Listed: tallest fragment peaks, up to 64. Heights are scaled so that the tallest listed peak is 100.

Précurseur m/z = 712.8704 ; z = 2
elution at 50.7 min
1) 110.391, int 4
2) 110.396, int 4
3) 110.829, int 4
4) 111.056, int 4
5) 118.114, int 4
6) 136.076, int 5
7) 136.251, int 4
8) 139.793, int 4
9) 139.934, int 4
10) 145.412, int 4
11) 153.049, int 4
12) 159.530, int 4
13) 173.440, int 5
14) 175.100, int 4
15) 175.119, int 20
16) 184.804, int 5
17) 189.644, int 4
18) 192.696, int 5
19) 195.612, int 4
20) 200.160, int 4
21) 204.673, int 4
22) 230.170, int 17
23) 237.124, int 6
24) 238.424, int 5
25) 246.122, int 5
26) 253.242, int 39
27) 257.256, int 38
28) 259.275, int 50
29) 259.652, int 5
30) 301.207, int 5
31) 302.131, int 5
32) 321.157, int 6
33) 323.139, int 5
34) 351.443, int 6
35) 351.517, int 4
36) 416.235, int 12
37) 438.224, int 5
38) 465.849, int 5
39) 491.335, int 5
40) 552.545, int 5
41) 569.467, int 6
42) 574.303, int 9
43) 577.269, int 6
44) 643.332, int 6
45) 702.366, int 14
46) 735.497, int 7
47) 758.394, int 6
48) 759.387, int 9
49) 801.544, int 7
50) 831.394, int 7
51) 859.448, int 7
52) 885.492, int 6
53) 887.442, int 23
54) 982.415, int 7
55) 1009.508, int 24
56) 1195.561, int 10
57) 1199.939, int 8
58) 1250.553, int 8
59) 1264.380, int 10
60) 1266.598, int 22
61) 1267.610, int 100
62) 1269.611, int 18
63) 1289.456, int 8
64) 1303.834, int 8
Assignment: (+229.16)-ADTGQGQVTYR
Reliability: 0.99
Other contenders: nothing close
Molecular formula: C57[13C]4H98N17[15N]O21 | Calculated monoisotopic mass: 1423.7258 Da | Precursor error: +0.3 ppm | Bonds covered: 7 of 10 | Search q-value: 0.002 | Protein: Upstream stimulatory factor (MGAL_10B045690, A0A8B6DLM5) | Location: 63-73 | Taxon: Mytilus galloprovincialis | Stretches of unproven order: T3-G4, V8-Y10
Fragment matches:
* 175.12 = y1
* 1009.51 = y9
* 301.21 = b1
* 416.24 = b2
* 574.30 = b4
* 702.37 = b5
* 759.39 = b6
* 887.44 = b7
* 321.16 = y2-NH3
* 859.45 = a7
* 136.08 = Imm-Y
* 230.17 = cleaved tag

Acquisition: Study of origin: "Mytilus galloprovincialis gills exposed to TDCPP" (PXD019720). This one is from Mytilus galloprovincialis. Conditions of this sample: run type: fraction series; material: gills; mixed conditions: control, solvent control (acetone) and TDCPP 10 µg/L at 7 and 28 days; extract: high pH reversed-phase peptide fraction; fraction: fraction 2. Protease: trypsin. Acquired on LTQ Orbitrap Elite.